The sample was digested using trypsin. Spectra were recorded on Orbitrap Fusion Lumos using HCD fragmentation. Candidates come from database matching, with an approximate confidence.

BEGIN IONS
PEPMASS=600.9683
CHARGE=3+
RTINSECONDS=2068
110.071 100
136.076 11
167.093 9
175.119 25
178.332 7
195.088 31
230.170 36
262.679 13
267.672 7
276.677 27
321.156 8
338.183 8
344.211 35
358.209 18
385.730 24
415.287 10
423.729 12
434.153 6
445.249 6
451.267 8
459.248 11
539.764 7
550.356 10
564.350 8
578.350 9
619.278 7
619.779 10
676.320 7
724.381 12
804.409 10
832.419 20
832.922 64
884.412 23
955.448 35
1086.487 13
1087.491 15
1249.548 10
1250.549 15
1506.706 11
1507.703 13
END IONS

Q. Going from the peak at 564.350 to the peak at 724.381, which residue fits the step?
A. The spacing comes out at 160.031. That corresponds to cysteine (C) with carbamidomethylation, residue mass 160.031.

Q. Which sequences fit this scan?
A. HGK(tmt)YMAC(cam)C(cam)LLYR (99%)

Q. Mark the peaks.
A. y1 +R at 175.119, y2 +Y at 338.183, y3 +L at 451.267, y4 +L at 564.350, y5 +C(cam) at 724.381, y6 +C(cam) at 884.412, y7 +A at 955.448, y8 +M at 1086.487, y9 +Y at 1249.548, y11^2 +GK(tmt) at 832.419, b2 +HG at 195.088, b3^2 +K(tmt) at 276.677, b4^2 +Y at 358.209, b5^2 +M at 423.729, b6^2 +A at 459.248, b8^2 +C(cam)C(cam) at 619.278, y2-17 at 321.156, b3-18^2 at 267.672, a2 at 167.093, internal-GK(tmt) at 415.287, internal-C(cam)C(cam)L at 434.153, internal-GK(tmt)Y at 578.350, immonium H at 110.071, immonium Y at 136.076, whole tag at 230.170, b8^2 iso1 at 619.779, y8 iso1 at 1087.491, y9 iso1 at 1250.549

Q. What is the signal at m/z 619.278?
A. m/z 619.278 is identified as b8^2, representing the first 8 residues (HGKYMACC), charge 2+.